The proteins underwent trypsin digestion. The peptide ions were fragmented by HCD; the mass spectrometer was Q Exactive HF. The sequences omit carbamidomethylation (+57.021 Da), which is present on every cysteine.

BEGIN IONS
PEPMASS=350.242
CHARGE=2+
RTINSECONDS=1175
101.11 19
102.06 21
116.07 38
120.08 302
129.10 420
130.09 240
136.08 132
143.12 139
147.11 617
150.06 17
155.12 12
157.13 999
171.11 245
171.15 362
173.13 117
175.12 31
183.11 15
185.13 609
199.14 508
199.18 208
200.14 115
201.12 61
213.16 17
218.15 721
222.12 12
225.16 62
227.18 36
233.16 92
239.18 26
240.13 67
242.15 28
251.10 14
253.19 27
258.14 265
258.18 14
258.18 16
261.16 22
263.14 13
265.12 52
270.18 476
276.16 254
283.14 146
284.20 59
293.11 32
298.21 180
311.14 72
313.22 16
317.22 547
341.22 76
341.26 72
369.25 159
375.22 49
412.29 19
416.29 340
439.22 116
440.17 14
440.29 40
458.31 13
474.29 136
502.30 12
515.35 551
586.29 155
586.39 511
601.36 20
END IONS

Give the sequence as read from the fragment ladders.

From precursor m/z 350.242 and charge 2+, the neutral mass comes to 698.469 Da.

From a start of water plus a proton (19.018), the y ions read from the C-terminal end:
y1 147.11: +128.09 = K
y2 218.15: +71.04 = A
y3 317.22: +99.07 = V
y4 416.29: +99.07 = V
y5 515.35: +99.06 = V
y6 586.39: +71.04 = A
What remains between the final y ion and the whole peptide (MH+)? 113.09 = L/I

Beginning at a proton (1.007), read the b ions from the N-terminus:
b2 185.13: +184.12 = tentatively A + L/I, order unknown
b3 284.20: +99.07 = V

The matching sequence is LAVVVAK, which has a calculated mass of 698.469 Da. These steps cannot tell L from I.

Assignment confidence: 0.99
Peaks accounted for:
101.11 → immonium K
129.10 → y1-18
130.09 → y1-17
143.12 → int AV-28
147.11 → y1
157.13 → a2
171.11 → int AV
171.15 → int VV-28
185.13 → b2
199.14 → int VV
200.14 → y2-18
201.12 → y2-17
218.15 → y2
258.18 → y5^2
270.18 → int AVV
284.20 → b3
298.21 → int VVV
317.22 → y3
369.25 → int AVVV
416.29 → y4
515.35 → y5
586.39 → y6